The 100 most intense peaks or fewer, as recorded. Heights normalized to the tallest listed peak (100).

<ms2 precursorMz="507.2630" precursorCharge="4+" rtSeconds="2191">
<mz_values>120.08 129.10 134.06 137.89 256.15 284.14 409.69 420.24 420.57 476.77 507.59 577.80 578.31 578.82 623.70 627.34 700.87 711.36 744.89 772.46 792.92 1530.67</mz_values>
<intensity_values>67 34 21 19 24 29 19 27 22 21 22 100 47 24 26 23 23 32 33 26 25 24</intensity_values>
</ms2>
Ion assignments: 711.36 y6, 420.24 y7++, 476.77 y8++, 577.80 y10++, 627.34 y11++, 700.87 y12++, 792.92 y14++, 256.15 PW-CO internal, 284.14 PW internal, 120.08 immonium F, 578.31 y10++ iso1
Candidate sequences: {"TGPWPSFVSDIKQEAAHR": "90%"}
Formula: C91H136N26O27; Error: +7.9 ppm; Protein: Dissimilatory-type sulfite reductase subunit alpha (dsrA, A0A4P6I528); Cleavage: one end was not made by the enzyme; Order not fixed by the main ion series: T1-W4, P5-S6, S9-D10, Q13-R18

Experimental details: The sample: material: cells; genotype: wild type; treatment: electron donor: ethanol; dose: 20 mM; medium: sulfate basal medium with cobalt and vitamin B12; time: mid-exponential phase. The protease here was trypsin. Mass spectrometer Orbitrap Exploris 480, fragmentation HCD.